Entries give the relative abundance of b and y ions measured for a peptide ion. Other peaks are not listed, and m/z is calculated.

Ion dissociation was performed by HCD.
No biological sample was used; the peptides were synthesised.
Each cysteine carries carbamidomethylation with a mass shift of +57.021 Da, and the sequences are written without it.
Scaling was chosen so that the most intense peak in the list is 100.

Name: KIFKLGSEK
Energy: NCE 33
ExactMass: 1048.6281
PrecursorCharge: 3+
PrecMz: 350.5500
mz: [147.113,242.186,259.178,331.198,344.231,363.187,389.255,404.732,420.209,461.274,517.350,533.293,661.388,808.456]
I: [53,5,3,11,4,25,24,12,100,5,27,86,50,29]
annotation: ["y(1)","b(2)","b(4)^2","y(6)^2","b(6)^2","y(3)","b(3)","y(7)^2","y(4)","y(8)^2","b(4)","y(5)","y(6)","y(7)"]

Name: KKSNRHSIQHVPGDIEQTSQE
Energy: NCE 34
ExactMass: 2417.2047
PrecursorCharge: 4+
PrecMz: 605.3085
mz: [129.102,148.060,257.197,276.119,307.690,360.540,363.151,376.220,406.227,419.736,439.250,464.199,476.278,490.608,528.950,540.307,566.645,608.837,609.659,614.373,652.345,658.371,686.028,706.897,715.038,735.408,792.921,849.463,913.985,951.548,978.014,1079.607,1216.666,1315.734]
I: [14,50,2,25,1,1,7,1,14,1,11,2,2,1,62,16,22,65,55,1,22,100,9,2,1,2,46,27,43,1,8,2,1,3]
annotation: ["b(2)^2","y(1)","b(2)","y(2)","b(5)^2","b(9)^3","y(3)","b(6)^2","b(10)^3","b(7)^2","b(11)^3","y(4)","b(8)^2","b(13)^3","b(14)^3","b(9)^2","b(15)^3","b(10)^2","b(16)^3","b(5)","b(17)^3","b(11)^2","b(18)^3","b(12)^2","b(19)^3","b(13)^2","b(14)^2","b(15)^2","b(16)^2","b(8)","b(17)^2","b(9)","b(10)","b(11)"]

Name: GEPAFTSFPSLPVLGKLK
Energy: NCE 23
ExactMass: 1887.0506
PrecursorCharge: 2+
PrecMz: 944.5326
mz: [147.113,187.071,260.197,284.124,355.161,445.313,502.230,558.397,603.277,690.309,693.921,754.519,767.456,837.378,851.501,867.603,871.480,934.430,954.635,1051.687,1134.547,1198.756,1285.788,1330.668,1386.836,1443.752,1533.904,1604.941,1628.868]
I: [1,1,2,2,3,3,11,2,7,6,4,11,8,19,100,1,2,1,2,54,5,13,15,1,17,1,5,2,1]
annotation: ["y(1)","b(2)","y(2)","b(3)","b(4)","y(4)","b(5)","y(5)","b(6)","b(7)","y(13)^2","y(7)","y(14)^2","b(8)","y(16)^2","y(8)","b(17)^2","b(9)","y(9)","y(10)","b(11)","y(11)","y(12)","b(13)","y(13)","b(14)","y(14)","y(15)","b(16)"]

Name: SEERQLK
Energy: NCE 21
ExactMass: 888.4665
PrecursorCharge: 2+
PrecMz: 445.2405
mz: [147.113,217.082,337.203,544.357,630.284,673.399,743.368]
I: [51,17,100,16,16,19,67]
annotation: ["y(1)","b(2)","y(5)^2","y(4)","b(5)","y(5)","b(6)"]

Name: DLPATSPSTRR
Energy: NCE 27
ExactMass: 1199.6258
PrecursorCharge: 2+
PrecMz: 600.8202
mz: [175.119,229.118,308.680,326.171,352.196,397.208,402.720,438.238,486.765,498.256,543.307,616.353,703.385,804.432,875.469,972.522,1026.521]
I: [4,1,1,1,1,1,1,1,46,1,100,3,2,2,1,3,2]
annotation: ["y(1)","b(2)","y(5)^2","b(3)","y(6)^2","b(4)","y(7)^2","y(8)^2","y(9)^2","b(5)","y(10)^2","y(5)","y(6)","y(7)","y(8)","y(9)","b(10)"]

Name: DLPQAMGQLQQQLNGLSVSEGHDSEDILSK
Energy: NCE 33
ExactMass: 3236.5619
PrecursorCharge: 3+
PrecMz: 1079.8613
mz: [147.113,229.118,234.145,347.229,454.230,460.313,525.267,550.765,575.340,656.307,751.852,791.415,836.905,893.926,906.441,950.468,1014.498,1043.500,1100.522,1142.556,1199.098,1229.564,1291.638,1316.596,1338.647,1392.677,1415.665,1502.697,1672.802,1786.845]
I: [37,28,97,87,28,52,95,19,31,21,32,48,20,35,30,49,33,24,69,30,37,32,47,100,30,33,56,90,29,32]
annotation: ["y(1)","b(2)","y(2)","y(3)","b(4)","y(4)","b(5)","y(10)^2","y(5)","b(6)","y(14)^2","y(7)","y(16)^2","y(17)^2","y(8)","y(18)^2","y(19)^2","y(9)","y(10)","y(21)^2","y(22)^2","y(11)","y(24)^2","y(12)","b(12)","y(26)^2","y(13)","y(14)","y(16)","y(17)"]

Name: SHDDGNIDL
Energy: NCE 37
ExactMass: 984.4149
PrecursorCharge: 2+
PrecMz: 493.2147
mz: [132.102,225.098,247.129,340.125,455.152,512.174,626.216,739.301,854.328]
I: [59,75,35,26,17,23,100,10,9]
annotation: ["y(1)","b(2)","y(2)","b(3)","b(4)","b(5)","b(6)","b(7)","b(8)"]

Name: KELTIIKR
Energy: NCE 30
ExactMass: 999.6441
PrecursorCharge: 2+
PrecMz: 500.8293
mz: [175.119,258.145,303.214,371.229,372.261,416.298,436.782,472.277,529.382,585.361,630.430,698.445,743.514,872.556]
I: [100,12,10,21,7,18,16,7,22,17,55,6,100,98]
annotation: ["y(1)","b(2)","y(2)","b(3)","y(6)^2","y(3)","y(7)^2","b(4)","y(4)","b(5)","y(5)","b(6)","y(6)","y(7)"]

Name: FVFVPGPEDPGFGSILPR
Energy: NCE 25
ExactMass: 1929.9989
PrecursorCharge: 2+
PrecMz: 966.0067
mz: [175.119,247.144,272.172,385.256,394.213,493.281,590.334,642.393,642.833,647.355,671.344,719.870,769.404,842.938,873.451,943.536,1058.563,1284.658,1341.680,1438.733]
I: [2,25,3,2,75,20,2,1,3,1,2,100,11,1,2,26,3,3,4,67]
annotation: ["y(1)","b(2)","y(2)","y(3)","b(3)","b(4)","b(5)","y(6)","y(12)^2","b(6)","y(13)^2","y(14)^2","y(15)^2","y(16)^2","b(8)","y(9)","y(10)","y(12)","y(13)","y(14)"]

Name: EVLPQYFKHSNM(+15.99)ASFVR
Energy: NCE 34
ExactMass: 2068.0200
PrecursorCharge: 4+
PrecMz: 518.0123
mz: [175.119,229.118,274.187,363.684,420.705,421.256,464.221,501.578,508.288,521.254,532.751,544.265,576.616,579.325,596.798,614.310,615.319,670.332,726.360,751.864,815.893,840.403,864.420,927.435,1064.494,1192.589]
I: [25,12,13,2,2,33,2,1,55,1,27,12,100,31,16,7,3,20,8,53,17,7,15,16,13,1]
annotation: ["y(1)","b(2)","y(2)","y(6)^2","y(7)^2","y(3)","y(8)^2","y(12)^3","y(4)","b(13)^3","y(9)^2","y(13)^3","y(14)^3","y(5)","y(10)^2","y(15)^3","b(10)^2","y(11)^2","y(6)","y(12)^2","y(13)^2","y(7)","y(14)^2","y(8)","y(9)","y(10)"]